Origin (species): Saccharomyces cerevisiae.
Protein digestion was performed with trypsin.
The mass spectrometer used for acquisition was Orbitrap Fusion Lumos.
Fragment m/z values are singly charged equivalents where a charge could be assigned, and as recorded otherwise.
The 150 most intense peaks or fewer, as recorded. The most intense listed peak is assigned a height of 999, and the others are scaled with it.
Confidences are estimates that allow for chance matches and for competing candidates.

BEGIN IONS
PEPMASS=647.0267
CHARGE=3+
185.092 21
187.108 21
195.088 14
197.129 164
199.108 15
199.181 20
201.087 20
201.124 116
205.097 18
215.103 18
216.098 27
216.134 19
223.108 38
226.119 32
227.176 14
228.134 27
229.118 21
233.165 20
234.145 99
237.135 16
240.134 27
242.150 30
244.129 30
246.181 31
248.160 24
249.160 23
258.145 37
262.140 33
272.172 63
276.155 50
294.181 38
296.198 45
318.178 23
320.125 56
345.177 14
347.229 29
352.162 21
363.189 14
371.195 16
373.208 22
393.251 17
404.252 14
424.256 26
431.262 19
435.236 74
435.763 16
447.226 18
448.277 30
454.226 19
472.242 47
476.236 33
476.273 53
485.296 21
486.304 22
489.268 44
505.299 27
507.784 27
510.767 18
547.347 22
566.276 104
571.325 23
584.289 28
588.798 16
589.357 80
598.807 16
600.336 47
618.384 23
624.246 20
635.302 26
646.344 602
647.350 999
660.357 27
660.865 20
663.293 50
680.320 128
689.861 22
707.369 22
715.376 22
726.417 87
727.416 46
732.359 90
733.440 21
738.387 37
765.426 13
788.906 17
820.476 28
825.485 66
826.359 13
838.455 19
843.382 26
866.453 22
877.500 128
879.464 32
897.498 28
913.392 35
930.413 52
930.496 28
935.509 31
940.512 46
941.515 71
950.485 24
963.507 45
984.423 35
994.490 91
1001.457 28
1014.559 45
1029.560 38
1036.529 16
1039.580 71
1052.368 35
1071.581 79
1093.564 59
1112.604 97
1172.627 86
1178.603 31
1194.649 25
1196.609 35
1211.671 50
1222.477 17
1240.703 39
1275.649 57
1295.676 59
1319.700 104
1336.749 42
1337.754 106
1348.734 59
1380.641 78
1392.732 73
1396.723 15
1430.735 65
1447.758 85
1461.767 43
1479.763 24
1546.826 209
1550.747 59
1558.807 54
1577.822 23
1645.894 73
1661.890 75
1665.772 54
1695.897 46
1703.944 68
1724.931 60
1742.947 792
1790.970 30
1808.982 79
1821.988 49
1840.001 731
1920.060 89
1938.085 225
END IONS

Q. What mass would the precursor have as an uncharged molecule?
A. Multiplying (m/z − 1.00728) by 3 gives a neutral mass of 1938.058 Da.

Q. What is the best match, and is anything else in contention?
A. VPPVVQFTGHGSSVVTTVK, 0.99

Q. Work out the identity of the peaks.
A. {"187.108": "internal-SV", "195.088": "internal-GH", "197.129": "b2", "201.124": "internal-VT", "228.134": "internal-VQ", "246.181": "y2", "294.181": "b3", "296.198": "internal-PVV", "347.229": "y3", "373.208": "internal-SSVV", "393.251": "b4", "424.256": "internal-PVVQ", "448.277": "y4", "507.784": "y10^2", "547.347": "y5", "571.325": "internal-PVVQF", "660.357": "y13^2", "660.865": "y13^2 13C", "715.376": "y14-18^2", "733.440": "y7", "820.476": "y8", "877.500": "y9", "1014.559": "y10", "1071.581": "y11", "1172.627": "y12", "1275.649": "b13-18", "1319.700": "y13", "1392.732": "b14", "1430.735": "y14-17", "1447.758": "y14", "1546.826": "y15", "1645.894": "y16", "1724.931": "y17-18", "1742.947": "y17", "1821.988": "y18-18", "1840.001": "y18"}

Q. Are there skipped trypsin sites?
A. Missed cleavages: none.

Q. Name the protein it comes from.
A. Actin-interacting protein 1 (AIP1, P46680), residues 53 to 71.

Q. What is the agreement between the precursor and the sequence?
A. The deviation from the calculated m/z of 647.0264 is +0.4 ppm.